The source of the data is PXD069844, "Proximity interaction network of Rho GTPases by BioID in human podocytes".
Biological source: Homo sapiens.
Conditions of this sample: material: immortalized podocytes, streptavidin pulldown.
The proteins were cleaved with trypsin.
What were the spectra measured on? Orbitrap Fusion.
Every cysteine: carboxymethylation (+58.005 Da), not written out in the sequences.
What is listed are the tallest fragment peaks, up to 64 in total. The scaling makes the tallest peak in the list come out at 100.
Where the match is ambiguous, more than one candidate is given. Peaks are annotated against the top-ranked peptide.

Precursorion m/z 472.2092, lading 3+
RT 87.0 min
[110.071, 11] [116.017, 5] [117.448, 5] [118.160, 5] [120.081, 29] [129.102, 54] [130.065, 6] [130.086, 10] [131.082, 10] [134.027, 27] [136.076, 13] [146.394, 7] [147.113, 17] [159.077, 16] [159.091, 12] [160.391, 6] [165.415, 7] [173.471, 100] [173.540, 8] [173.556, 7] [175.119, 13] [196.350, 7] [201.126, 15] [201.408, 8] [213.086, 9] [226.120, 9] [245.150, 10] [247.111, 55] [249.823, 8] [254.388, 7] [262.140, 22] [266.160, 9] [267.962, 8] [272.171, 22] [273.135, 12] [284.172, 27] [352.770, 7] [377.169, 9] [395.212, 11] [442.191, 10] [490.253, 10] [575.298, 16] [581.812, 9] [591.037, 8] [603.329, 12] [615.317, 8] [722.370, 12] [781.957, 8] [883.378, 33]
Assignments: [(110.07, "immonium H"), (120.08, "immonium F"), (129.10, "y1-18"), (130.09, "y1-17"), (131.08, "a2"), (136.08, "immonium Y"), (147.11, "y1"), (159.08, "b2"), (266.16, "y2-18"), (284.17, "y2"), (442.19, "y6^2+"), (575.30, "y4"), (722.37, "y5"), (883.38, "y6")]
Candidate: TGVCICFYQHK (0.99)
Mods: only the fixed ones
Elemental formula: C62H91N15O19S2
Monoisotopic mass: 1413.6057 Da
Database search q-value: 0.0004
Precursor neutral mass: 1413.606 Da
Residues the ladder does not order: T1-G2, V3-I5, Y8-Q9